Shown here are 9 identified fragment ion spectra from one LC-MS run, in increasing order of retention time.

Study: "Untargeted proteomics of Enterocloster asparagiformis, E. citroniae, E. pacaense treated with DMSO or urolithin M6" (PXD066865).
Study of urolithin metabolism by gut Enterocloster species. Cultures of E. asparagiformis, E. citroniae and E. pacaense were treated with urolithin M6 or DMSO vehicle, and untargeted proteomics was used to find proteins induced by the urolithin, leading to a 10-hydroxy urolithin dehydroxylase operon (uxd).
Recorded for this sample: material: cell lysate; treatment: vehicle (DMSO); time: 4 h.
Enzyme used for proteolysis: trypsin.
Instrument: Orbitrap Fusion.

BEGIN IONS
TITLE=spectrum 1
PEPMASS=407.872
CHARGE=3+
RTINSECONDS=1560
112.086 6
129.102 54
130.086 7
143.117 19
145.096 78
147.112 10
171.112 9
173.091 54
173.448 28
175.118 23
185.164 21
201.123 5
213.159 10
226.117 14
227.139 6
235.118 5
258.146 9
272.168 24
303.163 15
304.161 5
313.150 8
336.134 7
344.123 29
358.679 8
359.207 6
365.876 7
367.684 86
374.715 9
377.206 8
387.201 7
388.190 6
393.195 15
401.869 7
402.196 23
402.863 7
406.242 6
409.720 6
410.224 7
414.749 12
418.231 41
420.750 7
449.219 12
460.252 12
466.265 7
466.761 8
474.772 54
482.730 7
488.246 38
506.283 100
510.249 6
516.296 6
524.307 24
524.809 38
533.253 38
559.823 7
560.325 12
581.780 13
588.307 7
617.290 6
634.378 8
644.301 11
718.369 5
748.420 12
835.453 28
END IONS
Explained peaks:
112.086 imm(R-NH3)
175.118 y_1
303.163 y_4++
336.134 y_2
358.679 y_5-H2O++
359.207 b_3
367.684 y_5++
387.201 b_6++
401.869 p-H2O+++
402.196 p-NH3+++
449.219 y_3
460.252 a_4
482.730 y_7++
488.246 b_4
533.253 y_8++
617.290 b_5
Suggested sequence: RTTEERLC[+58.0055]R
Probability: 90%
Likely interfering peptide: TAVLSNKPHPR [z=3] - b_2 173.091, y_4 506.283, y_5 634.378, y_6 748.420, y_7 835.453

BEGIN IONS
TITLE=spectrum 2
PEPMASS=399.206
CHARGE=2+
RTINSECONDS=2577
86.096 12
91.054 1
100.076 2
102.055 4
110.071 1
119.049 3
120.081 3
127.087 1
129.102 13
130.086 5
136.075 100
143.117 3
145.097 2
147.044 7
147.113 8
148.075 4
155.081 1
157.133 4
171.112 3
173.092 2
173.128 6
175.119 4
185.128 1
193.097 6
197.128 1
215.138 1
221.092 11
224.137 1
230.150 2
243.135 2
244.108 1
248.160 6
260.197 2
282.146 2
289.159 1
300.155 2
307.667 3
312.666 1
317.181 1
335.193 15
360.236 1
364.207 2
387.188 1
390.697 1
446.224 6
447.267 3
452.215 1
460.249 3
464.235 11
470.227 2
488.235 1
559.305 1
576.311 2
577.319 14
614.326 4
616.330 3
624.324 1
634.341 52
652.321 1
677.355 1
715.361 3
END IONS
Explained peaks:
86.096 imm(L/I)
102.055 imm(E)
129.102 y_1-H2O
130.086 y_1-NH3
136.075 imm(Y)
143.117 internal GL-CO
147.113 y_1
171.112 internal GL
193.097 a_2
215.138 internal LE-CO
221.092 b_2
230.150 y_2-H2O
243.135 internal LE
248.160 y_2
282.146 internal GLE-H2O
300.155 internal GLE
317.181 y_3-H2O
335.193 y_3
387.188 internal GLES
446.224 y_4-H2O
464.235 y_4
559.305 y_5-H2O
577.319 y_5
616.330 y_6-H2O
634.341 y_6
Suggested sequence: YGLESTK
Probability: 99%

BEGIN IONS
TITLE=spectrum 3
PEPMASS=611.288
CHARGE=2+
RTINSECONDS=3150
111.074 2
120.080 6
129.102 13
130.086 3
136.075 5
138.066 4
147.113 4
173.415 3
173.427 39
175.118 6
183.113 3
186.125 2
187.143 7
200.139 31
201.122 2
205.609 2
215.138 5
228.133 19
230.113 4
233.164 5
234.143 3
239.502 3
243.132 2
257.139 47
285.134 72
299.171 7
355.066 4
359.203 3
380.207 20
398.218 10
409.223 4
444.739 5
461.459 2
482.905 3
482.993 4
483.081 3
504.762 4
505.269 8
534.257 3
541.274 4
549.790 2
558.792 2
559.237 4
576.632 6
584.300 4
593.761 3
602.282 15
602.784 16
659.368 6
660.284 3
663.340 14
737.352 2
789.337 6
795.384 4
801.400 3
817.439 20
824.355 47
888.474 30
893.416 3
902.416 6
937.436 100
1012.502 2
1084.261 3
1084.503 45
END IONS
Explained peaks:
120.080 imm(F)
175.118 y_1
257.139 a_2
285.134 b_2
380.207 b_3-H2O
398.218 b_3
505.269 y_5
559.237 b_4
602.282 p-H2O++
602.784 p-H2O++ isotope
663.340 y_7
824.355 y_8
937.436 y_9
1084.503 y_10
Suggested sequence: HFLC[+58.0055]GTGTTAR
Probability: 90%

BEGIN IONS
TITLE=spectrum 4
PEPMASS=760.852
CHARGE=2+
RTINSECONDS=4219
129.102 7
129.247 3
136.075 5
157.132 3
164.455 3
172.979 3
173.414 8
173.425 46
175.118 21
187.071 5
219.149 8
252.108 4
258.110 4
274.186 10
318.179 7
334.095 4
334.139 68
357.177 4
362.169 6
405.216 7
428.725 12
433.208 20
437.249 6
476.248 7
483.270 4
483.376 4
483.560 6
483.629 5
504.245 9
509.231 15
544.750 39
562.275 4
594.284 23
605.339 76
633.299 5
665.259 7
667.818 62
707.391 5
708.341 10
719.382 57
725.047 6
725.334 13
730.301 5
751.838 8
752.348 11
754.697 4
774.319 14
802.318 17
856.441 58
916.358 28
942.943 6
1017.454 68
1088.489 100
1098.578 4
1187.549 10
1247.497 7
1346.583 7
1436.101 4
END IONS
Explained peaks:
136.075 imm(Y)
175.118 y_1
187.071 b_2
252.108 internal HN
274.186 y_2
318.179 internal FVA
334.139 b_3
362.169 internal DFV
405.216 a_4
428.725 y_7++
433.208 b_4
437.249 y_3
476.248 a_5
504.245 b_5
509.231 y_8++
544.750 y_9++
594.284 y_10++
605.339 y_5
665.259 b_6
667.818 y_11++
719.382 y_6
725.334 y_12++
751.838 p-H2O++
774.319 a_7
802.318 b_7
856.441 y_7
916.358 b_8
1017.454 y_8
1088.489 y_9
1346.583 b_12
Suggested sequence: ADFVAC[+58.0055]HNPAYVR
Probability: 90%

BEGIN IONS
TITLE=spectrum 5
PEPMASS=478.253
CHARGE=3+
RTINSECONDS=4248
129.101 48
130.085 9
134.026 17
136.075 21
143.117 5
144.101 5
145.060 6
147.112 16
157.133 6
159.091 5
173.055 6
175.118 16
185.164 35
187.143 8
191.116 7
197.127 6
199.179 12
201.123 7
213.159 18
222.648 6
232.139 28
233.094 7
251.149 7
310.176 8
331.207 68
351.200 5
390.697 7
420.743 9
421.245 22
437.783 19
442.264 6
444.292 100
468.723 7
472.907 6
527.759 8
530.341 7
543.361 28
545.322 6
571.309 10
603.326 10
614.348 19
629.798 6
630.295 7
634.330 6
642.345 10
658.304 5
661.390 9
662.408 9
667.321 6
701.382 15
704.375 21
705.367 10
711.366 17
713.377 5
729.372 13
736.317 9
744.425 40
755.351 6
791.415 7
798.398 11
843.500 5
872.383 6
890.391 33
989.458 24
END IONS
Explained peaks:
175.118 y_1
185.164 internal VI-CO
213.159 internal VI
222.648 y_4++
232.139 y_2
331.207 y_3
442.264 b_4
444.292 y_4
543.361 y_5
571.309 b_5
614.348 a_6
642.345 b_6
701.382 a_7
704.375 y_6
711.366 b_7-H2O
729.372 b_7
791.415 y_7
872.383 b_8-H2O
890.391 b_8
989.458 b_9
Suggested sequence: KLAEEASC[+58.0055]VIVGR
Probability: 90%

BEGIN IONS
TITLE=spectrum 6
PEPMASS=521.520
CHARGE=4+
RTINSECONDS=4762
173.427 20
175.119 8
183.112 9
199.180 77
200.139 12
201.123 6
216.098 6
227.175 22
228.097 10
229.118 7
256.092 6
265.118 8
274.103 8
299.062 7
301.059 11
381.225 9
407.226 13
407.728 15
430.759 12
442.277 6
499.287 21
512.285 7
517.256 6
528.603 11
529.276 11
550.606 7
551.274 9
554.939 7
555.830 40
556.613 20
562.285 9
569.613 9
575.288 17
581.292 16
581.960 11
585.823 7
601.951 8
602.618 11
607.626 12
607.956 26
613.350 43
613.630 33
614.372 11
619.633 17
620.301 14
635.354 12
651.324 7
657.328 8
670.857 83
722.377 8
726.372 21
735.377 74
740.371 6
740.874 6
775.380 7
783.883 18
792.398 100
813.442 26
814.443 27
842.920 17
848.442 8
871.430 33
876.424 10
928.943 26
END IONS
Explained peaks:
175.119 y_1
199.180 a_2
201.123 internal LD-CO
216.098 internal TN
227.175 b_2
229.118 internal LD
256.092 internal DGT-H2O
274.103 internal DGT
381.225 y_6++
430.759 y_7++
442.277 y_4
499.287 y_8++
528.603 y_13+++
555.830 y_9++
562.285 y_14+++
581.292 y_15+++
619.633 y_16+++
657.328 y_17+++
670.857 y_11++
726.372 y_12-H2O++
735.377 y_12++
783.883 y_13-NH3++
792.398 y_13++
842.920 y_14++
871.430 y_15++
928.943 y_16++
Suggested sequence: ILDGTNEDDLHVYRPGIR
Probability: 99%

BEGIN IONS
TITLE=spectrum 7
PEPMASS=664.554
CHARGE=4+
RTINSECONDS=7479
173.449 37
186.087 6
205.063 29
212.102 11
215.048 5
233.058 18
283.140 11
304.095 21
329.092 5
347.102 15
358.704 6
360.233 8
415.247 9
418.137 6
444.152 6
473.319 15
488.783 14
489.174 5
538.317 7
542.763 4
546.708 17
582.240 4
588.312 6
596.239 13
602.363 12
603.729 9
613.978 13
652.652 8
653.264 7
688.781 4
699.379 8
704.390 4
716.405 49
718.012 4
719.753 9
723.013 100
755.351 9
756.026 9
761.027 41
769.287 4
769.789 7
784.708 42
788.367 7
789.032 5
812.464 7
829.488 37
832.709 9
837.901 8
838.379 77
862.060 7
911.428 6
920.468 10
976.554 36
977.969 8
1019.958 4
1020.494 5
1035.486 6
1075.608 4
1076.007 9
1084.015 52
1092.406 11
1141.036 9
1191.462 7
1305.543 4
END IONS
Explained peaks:
186.087 internal AN
205.063 internal AC[+58.0055]-CO
212.102 internal NP
233.058 internal AC[+58.0055]
283.140 internal ANP
304.095 b_3
347.102 internal C[+58.0055]AN
358.704 y_6++
360.233 y_3
415.247 y_7++
418.137 internal AC[+58.0055]AN
444.152 internal C[+58.0055]ANP
473.319 y_4
488.783 y_8++
489.174 b_5
538.317 y_9++
602.363 y_5
613.978 y_15+++
699.379 y_6-NH3
704.390 y_12++
716.405 y_6
723.013 y_18+++
761.027 y_19+++
784.708 y_20+++
812.464 y_7-NH3
829.488 y_7
838.379 y_21+++
862.060 y_22+++
920.468 y_15++
976.554 y_8
977.969 y_16++
1035.486 y_17++
1084.015 y_18++
1141.036 y_19++
Suggested sequence: AAC[+58.0055]ANPDDC[+58.0055]RDFANVFLNELGRK
Probability: 90%

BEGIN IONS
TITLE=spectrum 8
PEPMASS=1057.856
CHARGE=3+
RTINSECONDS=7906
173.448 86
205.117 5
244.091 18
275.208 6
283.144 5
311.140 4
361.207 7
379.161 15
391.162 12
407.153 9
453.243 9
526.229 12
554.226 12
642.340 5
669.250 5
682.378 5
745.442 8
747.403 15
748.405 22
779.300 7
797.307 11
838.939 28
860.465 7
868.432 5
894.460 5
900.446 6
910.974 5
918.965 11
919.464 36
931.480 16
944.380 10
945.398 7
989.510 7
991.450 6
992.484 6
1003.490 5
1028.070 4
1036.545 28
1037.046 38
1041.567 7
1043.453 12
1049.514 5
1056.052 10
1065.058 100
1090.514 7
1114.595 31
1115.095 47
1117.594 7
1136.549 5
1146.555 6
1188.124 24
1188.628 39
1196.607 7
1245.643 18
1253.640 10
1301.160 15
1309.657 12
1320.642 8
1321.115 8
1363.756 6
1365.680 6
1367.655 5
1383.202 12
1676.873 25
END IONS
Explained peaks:
244.091 b_3
275.208 y_2
283.144 internal YF-CO
311.140 internal YF
379.161 a_4
391.162 internal FQD
407.153 b_4
526.229 a_5
554.226 b_5
682.378 y_11++
745.442 y_6
779.300 b_7-H2O
797.307 b_7
838.939 y_14++
860.465 y_7
894.460 y_15-NH3++
931.480 y_16++
944.380 b_8
989.510 y_8
1036.545 y_18++
1037.046 y_18++ isotope
1043.453 b_9
1056.052 y_19-H2O++
1065.058 y_19++
1114.595 y_20++
1115.095 y_20++ isotope
1117.594 y_9
1188.124 y_21++
1188.628 y_21++ isotope
1245.643 y_22++
1301.160 y_23-NH3++
1309.657 y_23++
1363.756 y_11
1383.202 y_24++
1676.873 y_14
Suggested sequence: AGDYFQDFVGPLGQPSEFVKEDLEEVKK
Probability: 99%

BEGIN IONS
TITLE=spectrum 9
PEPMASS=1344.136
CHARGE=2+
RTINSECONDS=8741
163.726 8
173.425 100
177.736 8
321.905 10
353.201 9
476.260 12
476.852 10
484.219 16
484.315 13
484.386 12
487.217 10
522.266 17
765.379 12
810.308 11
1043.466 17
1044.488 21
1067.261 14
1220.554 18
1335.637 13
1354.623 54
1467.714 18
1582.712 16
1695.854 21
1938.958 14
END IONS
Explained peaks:
522.266 y_4
765.379 y_6
1043.466 y_8
1220.554 b_12
1335.637 p-NH3++
1354.623 y_11
1467.714 y_12
1582.712 y_13
1695.854 y_14
1938.958 y_16
Suggested sequence: TGAGSDFLGWIDLPVDYDKDEFAR
Probability: 90%